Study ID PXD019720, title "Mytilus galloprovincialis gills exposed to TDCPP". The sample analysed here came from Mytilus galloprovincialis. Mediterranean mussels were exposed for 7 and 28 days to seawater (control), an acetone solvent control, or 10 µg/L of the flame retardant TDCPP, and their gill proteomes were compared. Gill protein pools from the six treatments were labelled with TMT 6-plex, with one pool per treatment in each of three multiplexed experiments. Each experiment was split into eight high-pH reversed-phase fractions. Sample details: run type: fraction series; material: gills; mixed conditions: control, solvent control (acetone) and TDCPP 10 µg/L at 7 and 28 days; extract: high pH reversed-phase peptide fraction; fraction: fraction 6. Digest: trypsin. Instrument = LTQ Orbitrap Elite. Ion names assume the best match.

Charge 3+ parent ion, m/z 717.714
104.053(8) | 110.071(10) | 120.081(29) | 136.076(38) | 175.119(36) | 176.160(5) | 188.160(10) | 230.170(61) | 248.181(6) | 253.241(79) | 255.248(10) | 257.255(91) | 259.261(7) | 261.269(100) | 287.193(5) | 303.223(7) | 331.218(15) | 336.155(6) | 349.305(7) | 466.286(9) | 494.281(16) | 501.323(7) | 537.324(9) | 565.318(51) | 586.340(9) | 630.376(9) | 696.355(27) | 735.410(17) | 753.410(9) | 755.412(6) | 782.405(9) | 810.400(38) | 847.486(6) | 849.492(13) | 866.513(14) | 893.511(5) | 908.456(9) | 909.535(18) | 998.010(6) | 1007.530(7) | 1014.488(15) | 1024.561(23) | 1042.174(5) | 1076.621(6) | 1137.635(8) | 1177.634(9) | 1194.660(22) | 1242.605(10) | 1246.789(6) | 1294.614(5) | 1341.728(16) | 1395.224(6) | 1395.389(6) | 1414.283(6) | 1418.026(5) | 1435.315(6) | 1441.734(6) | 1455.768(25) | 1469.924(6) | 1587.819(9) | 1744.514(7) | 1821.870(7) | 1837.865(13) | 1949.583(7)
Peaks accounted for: 104.053: imm M | 120.081: imm F | 136.076: imm Y | 175.119: y1 | 230.170: cleaved tag | 303.223: a1 | 331.218: b1 | 466.286: a2 | 494.281: b2 | 537.324: a3 | 565.318: b3 | 630.376: y3-NH3 | 696.355: b4 | 782.405: a5 | 810.400: b5 | 909.535: y5 | 1007.530: y6-NH3 | 1014.488: b7 | 1024.561: y6 | 1137.635: y7 | 1177.634: y8-NH3 | 1194.660: y8 | 1242.605: b9 | 1341.728: y9 | 1455.768: y10
Peptide candidates:
  [+229.1629]-TYAMNFGLDYVK[+229.1629]DR	99%
Modifications: a TMT 6/10/11-plex tag on the N-terminus and a TMT 6/10/11-plex tag on K12 | Intensity explained: 48% | Cleavages seen: 10 of 13 | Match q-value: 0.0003 | From protein: Acyl-coenzyme A oxidase (MGAL_10B014494, A0A8B6F498) | Residues: 387-400 | Measured neutral mass: 2150.120 Da